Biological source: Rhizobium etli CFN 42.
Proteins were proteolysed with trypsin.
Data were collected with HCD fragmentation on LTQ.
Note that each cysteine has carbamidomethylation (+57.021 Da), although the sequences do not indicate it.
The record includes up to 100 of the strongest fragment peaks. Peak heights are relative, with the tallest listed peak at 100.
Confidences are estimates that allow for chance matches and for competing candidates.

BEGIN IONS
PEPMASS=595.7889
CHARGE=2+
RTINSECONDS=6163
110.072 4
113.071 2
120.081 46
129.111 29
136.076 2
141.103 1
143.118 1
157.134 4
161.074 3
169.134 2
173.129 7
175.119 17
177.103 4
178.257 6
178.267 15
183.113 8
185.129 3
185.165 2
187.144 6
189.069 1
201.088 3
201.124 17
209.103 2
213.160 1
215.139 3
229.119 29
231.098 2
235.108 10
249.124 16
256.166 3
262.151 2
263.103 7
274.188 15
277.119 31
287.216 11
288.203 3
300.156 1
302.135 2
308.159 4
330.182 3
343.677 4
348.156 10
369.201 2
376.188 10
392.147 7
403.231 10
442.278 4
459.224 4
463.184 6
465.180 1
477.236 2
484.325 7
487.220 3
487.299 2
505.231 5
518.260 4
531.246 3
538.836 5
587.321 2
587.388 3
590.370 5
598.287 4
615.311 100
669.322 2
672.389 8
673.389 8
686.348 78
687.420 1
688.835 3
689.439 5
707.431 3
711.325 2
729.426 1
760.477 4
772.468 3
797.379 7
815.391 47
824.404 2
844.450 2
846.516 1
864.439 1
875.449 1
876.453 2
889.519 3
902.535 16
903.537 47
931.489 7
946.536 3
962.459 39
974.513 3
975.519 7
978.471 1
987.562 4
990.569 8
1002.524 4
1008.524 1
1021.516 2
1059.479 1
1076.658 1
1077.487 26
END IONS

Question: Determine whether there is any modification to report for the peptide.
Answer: None to report.

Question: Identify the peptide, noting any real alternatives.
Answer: LDFEAPDEVR (99%)

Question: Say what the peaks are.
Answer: y1 at 175.12 | y2 at 274.19 | y3 at 403.23 | y4 at 518.26 | y5 at 615.31 | y5²⁺ at 308.16 | y6 at 686.35 | y6²⁺ at 343.68 | y7 at 815.39 | y8 at 962.46 | y9 at 1077.49 | b2 at 229.12 | b3 at 376.19 | b4 at 505.23 | y5-NH3 at 598.29 | y6-NH3 at 669.32 | y7-H2O at 797.38 | y9-H2O at 1059.48 | b4-H2O at 487.22 | a2 at 201.12 | a4 at 477.24 | int(EA) at 201.09 | int(DF-CO) at 235.11 | int(FE-CO) at 249.12 | int(DF) at 263.10 | int(FE) at 277.12 | int(FEA) at 348.16 | int(DFE) at 392.15 | int(DFEA) at 463.18 | immonium F at 120.08

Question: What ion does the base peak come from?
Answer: The ion y5 gives the peak at m/z 615.311; it corresponds to the last 5 residues (PDEVR), charge 1+.